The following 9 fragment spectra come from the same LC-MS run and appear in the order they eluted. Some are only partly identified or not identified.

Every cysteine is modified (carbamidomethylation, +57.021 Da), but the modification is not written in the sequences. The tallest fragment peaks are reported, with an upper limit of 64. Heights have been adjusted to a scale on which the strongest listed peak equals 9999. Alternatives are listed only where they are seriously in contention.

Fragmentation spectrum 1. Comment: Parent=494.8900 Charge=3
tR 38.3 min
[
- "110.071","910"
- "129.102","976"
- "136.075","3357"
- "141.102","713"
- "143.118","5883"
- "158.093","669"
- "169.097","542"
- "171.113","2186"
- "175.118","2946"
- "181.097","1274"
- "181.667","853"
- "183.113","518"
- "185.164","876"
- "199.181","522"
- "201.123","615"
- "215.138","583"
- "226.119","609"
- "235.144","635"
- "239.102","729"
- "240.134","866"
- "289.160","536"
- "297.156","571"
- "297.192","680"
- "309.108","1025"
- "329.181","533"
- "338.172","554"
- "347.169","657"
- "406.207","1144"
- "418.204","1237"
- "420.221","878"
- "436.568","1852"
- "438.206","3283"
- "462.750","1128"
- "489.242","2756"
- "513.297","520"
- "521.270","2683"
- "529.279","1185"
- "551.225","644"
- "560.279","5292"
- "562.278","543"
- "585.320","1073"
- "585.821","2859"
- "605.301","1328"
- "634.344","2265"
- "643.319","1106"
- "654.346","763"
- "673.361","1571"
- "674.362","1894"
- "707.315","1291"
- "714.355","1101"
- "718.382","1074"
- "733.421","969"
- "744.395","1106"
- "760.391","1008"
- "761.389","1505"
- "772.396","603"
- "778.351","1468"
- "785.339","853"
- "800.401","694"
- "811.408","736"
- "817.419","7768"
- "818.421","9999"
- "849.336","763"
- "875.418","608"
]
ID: no peptide assigned

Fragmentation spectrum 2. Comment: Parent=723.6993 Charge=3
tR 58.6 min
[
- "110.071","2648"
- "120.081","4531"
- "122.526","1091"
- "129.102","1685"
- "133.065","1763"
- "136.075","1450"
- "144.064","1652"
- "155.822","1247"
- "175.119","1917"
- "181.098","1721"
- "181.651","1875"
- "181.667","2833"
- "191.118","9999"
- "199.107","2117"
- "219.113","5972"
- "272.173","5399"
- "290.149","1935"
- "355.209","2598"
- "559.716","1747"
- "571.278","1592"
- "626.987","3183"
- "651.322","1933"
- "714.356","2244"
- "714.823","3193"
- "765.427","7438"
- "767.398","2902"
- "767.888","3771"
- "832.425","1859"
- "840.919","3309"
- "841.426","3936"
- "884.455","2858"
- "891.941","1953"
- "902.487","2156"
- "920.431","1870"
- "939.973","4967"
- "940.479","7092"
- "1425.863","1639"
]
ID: AFAPTFAESSEKHPDVVHAK picked at isotope +1 (confidence 90%)
Calculated mass: 2167.0698 Da | Cleavages seen: 6 of 19 | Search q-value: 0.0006
Labelled peaks:
- 110.071: imm. H
- 120.081: imm. F
- 129.102: y1-H2O
- 181.098: PT-H2O internal
- 191.118: a2
- 199.107: PT internal
- 219.113: b2
- 290.149: b3
- 355.209: y3
- 626.987: y17^3
- 765.427: y7
- 840.919: y15^2
- 841.426: y15^2 13C
- 902.487: y8
- 939.973: y17^2
- 940.479: y17^2 13C

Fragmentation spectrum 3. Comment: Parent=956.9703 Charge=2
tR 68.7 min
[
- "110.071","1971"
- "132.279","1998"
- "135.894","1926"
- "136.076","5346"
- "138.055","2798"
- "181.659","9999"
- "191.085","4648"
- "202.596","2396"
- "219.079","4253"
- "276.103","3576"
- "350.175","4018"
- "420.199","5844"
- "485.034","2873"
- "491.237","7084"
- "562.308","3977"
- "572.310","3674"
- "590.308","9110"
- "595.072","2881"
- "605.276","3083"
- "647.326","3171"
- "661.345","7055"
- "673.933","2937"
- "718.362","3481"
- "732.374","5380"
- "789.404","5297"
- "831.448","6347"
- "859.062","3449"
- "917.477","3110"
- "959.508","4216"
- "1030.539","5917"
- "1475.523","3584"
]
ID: GLAPGGHAAVGAAQGGYGAM[+15.9949]AL (confidence 90%)
Calculated mass: 1911.9261 Da | Cleavages seen: 8 of 21 | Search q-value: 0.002 | Cleavage: one end was not made by the enzyme
Labelled peaks:
- 110.071: imm. H
- 136.076: imm. Y
- 276.103: GAM[+15.9949] internal
- 350.175: y3
- 420.199: PGGHA internal
- 491.237: PGGHAA internal
- 562.308: a7
- 590.308: b7
- 661.345: b8
- 718.362: b17^2
- 732.374: b9
- 831.448: b10
- 959.508: b12
- 1030.539: b13

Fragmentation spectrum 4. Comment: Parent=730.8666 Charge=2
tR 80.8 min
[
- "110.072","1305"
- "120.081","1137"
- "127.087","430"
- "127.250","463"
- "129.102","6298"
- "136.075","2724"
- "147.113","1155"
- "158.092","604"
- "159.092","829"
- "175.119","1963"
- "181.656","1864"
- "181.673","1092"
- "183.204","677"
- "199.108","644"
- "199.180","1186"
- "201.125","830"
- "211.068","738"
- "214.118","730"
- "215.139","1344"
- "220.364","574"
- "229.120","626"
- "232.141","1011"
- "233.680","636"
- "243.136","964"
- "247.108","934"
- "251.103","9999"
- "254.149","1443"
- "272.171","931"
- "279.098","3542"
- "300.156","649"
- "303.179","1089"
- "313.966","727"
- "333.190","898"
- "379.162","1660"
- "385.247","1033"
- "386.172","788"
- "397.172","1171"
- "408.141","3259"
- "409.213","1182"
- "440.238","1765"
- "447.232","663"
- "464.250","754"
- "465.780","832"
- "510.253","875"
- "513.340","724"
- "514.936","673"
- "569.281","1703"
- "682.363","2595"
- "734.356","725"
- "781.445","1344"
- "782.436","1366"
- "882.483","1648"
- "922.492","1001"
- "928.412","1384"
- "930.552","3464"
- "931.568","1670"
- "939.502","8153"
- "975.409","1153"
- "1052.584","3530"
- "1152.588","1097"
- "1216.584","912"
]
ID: DYELGTVLEHAGR picked at isotope +1 (confidence 99%)
Calculated mass: 1458.7103 Da | Cleavages seen: 10 of 12 | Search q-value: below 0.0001
Labelled peaks:
- 110.072: imm. H
- 136.075: imm. Y
- 158.092: y1-NH3
- 175.119: y1
- 201.125: TV internal
- 215.139: EL-CO internal
- 232.141: y2
- 243.136: EL internal
- 251.103: a2
- 279.098: b2
- 300.156: ELG internal
- 303.179: y3
- 408.141: b3
- 440.238: y4
- 569.281: y5
- 682.363: y6
- 882.483: y8
- 939.502: y9
- 1052.584: y10

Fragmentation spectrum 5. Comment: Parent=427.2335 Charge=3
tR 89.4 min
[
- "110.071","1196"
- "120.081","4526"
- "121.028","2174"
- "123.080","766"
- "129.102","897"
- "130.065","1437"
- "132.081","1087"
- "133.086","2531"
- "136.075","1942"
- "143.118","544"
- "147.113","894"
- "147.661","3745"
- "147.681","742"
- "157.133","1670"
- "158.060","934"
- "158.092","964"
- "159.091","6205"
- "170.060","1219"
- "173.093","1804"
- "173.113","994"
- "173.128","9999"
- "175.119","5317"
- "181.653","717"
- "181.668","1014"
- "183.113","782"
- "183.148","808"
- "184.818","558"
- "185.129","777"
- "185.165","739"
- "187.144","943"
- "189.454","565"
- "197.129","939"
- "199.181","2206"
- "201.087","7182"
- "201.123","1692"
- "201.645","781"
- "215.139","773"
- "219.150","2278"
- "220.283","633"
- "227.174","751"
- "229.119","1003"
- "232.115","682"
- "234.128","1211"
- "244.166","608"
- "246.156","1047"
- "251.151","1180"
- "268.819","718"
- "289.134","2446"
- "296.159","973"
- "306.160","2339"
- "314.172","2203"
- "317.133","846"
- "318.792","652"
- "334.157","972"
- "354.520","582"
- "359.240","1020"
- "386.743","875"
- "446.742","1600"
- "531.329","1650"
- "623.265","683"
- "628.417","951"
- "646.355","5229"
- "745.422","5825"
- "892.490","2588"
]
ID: SLWFVDEVKR picked at isotope +1 (confidence 99%)
Calculated mass: 1277.6768 Da | Cleavages seen: 7 of 9 | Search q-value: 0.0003
Labelled peaks:
- 120.081: imm. F
- 158.092: y1-NH3
- 159.091: imm. W
- 173.128: a2
- 175.119: y1
- 183.113: b2-H2O
- 201.123: b2
- 201.645: y3^2
- 229.119: EV internal
- 306.160: WF-CO internal
- 334.157: WF internal
- 531.329: y4
- 646.355: y5
- 745.422: y6
- 892.490: y7

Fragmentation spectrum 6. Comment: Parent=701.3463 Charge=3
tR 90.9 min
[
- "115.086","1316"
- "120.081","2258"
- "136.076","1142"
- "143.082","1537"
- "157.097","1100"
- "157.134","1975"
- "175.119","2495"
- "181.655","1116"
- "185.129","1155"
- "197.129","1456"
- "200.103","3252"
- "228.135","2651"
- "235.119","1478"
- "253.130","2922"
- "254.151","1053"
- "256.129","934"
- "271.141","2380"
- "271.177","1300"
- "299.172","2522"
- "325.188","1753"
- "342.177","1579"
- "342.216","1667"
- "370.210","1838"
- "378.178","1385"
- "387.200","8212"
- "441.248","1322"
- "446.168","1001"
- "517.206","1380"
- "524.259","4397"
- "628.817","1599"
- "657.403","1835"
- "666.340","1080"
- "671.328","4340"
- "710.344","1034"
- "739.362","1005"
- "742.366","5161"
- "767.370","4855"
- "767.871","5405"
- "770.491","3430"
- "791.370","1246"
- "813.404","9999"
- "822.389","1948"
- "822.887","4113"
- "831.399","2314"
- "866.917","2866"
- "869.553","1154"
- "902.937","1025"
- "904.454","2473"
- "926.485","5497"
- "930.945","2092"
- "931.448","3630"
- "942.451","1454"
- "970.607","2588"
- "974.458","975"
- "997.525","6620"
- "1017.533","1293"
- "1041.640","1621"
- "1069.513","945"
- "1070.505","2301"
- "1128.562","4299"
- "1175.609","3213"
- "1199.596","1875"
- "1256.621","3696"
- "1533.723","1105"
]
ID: AAVGAAQGGYGAMALAAFHPDR (confidence 99%)
Calculated mass: 2101.0163 Da | Cleavages seen: 18 of 21 | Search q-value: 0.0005 | Cleavage: one end was not made by the enzyme
Labelled peaks:
- 115.086: a2
- 120.081: imm. F
- 136.076: imm. Y
- 143.082: b2
- 157.097: VG internal
- 157.134: AL-CO internal
- 175.119: y1
- 185.129: AL internal
- 200.103: AQ internal
- 228.135: AVG internal
- 235.119: HP internal
- 271.141: AAQ internal
- 271.177: a4
- 299.172: b4
- 342.216: a5
- 370.210: b5
- 387.200: y3
- 441.248: b6
- 524.259: y4
- 628.817: y12^2
- 671.328: y5
- 710.344: y13^2
- 742.366: y6
- 767.370: y15^2
- 767.871: y15^2 13C
- 813.404: y7
- 822.389: y16-H2O^2
- 822.887: y16-NH3^2
- 831.399: y16^2
- 866.917: y17^2
- 926.485: y8
- 930.945: y19^2
- 931.448: y19^2 13C
- 997.525: y9
- 1128.562: y10
- 1199.596: y11
- 1256.621: y12
- 1533.723: y15

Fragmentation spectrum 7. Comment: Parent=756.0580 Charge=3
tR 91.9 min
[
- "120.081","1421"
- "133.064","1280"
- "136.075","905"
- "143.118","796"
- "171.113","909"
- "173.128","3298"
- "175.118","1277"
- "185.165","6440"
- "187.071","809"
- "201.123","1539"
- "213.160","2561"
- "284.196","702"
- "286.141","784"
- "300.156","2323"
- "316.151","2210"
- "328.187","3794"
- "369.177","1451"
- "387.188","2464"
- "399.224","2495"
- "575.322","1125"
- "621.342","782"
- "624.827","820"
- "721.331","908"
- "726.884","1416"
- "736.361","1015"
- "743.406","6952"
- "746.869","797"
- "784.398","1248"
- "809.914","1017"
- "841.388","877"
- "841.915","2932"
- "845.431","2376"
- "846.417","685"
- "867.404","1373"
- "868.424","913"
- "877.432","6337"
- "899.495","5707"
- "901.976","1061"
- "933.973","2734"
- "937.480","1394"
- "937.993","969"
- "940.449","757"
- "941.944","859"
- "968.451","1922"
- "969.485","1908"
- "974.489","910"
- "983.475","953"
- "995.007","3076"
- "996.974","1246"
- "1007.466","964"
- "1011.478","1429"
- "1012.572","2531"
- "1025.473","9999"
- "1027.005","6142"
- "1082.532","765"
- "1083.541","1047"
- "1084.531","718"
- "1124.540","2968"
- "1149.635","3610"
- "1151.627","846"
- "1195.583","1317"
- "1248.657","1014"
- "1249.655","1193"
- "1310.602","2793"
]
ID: VLDALADDM[+15.9949]GVHLGVPTVEAAR picked at isotope +1 (confidence 99%)
Calculated mass: 2264.1471 Da | Cleavages seen: 13 of 21 | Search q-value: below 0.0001
Labelled peaks:
- 143.118: LG-CO internal
- 171.113: LG internal
- 173.128: TV-CO internal
- 175.118: y1
- 185.165: a2
- 187.071: DA internal
- 201.123: TV internal
- 213.160: b2
- 300.156: LDA internal
- 328.187: b3
- 399.224: b4
- 575.322: y11^2
- 726.884: y14^2
- 743.406: y7
- 784.398: y15^2
- 809.914: y16-CH4SO^2
- 841.915: y16^2
- 845.431: y17-CH4SO^2
- 868.424: y17-H2O^2
- 877.432: y17^2
- 899.495: y9
- 901.976: y18-CH4SO^2
- 933.973: y18^2
- 969.485: y19^2
- 995.007: y20-CH4SO^2
- 1012.572: y10
- 1027.005: y20^2
- 1083.541: y21^2
- 1149.635: y11

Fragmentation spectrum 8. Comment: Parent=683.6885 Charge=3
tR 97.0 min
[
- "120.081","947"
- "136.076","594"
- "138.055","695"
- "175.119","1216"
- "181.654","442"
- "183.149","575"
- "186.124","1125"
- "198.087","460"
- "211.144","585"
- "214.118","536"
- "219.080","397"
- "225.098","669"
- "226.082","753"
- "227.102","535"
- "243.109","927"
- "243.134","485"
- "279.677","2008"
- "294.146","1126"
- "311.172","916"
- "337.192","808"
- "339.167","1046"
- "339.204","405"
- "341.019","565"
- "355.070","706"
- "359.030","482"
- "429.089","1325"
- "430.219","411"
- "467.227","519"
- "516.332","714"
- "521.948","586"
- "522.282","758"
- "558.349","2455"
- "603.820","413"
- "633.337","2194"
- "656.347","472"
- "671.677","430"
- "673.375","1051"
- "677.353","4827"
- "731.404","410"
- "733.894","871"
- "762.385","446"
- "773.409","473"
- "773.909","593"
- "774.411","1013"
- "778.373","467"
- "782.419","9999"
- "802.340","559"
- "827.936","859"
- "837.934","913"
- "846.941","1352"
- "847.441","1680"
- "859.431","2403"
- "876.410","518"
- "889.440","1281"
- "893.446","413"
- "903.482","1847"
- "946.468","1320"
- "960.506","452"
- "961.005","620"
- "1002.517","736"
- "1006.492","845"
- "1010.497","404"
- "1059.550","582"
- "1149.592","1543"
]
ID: NVVATDEFLLSPEPYPTR picked at isotope +1 (confidence 90%)
Calculated mass: 2047.0262 Da | Cleavages seen: 8 of 17 | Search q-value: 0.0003
Labelled peaks:
- 120.081: imm. F
- 136.076: imm. Y
- 175.119: y1
- 186.124: a2
- 214.118: b2
- 430.219: y7^2
- 633.337: y5
- 677.353: precursor-H2O^3
- 762.385: y6
- 859.431: y7
- 876.410: b8
- 946.468: y8
- 1059.550: y9

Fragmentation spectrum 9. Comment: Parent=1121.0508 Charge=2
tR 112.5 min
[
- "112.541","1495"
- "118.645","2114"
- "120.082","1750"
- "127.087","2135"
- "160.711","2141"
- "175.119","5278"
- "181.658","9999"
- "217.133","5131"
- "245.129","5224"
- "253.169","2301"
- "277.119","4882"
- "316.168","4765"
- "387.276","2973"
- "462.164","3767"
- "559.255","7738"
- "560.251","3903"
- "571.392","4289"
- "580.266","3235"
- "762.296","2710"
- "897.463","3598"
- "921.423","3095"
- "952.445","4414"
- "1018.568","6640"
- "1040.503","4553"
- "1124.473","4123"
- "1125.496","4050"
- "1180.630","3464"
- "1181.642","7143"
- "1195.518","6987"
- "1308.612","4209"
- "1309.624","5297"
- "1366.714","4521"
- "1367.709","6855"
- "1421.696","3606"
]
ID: FLPFAGADILAGDSAVDEFER picked at isotope +1 (confidence 90%)
Calculated mass: 2239.0797 Da | Cleavages seen: 7 of 20 | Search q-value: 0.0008
Labelled peaks:
- 120.082: imm. F
- 175.119: y1
- 316.168: PFA internal
- 580.266: y4
- 952.445: y8
- 1124.473: y10
- 1195.518: y11
- 1308.612: y12
- 1309.624: y12 13C
- 1421.696: y13

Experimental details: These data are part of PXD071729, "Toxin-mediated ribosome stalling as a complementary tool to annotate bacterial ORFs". Species of origin: Mycobacterium tuberculosis H37Rv. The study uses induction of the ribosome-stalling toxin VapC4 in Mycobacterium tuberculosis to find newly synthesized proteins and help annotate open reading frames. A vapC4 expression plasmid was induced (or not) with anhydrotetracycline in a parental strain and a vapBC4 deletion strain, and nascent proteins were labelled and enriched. Digestion protease: trypsin. The spectra were recorded on Orbitrap Eclipse.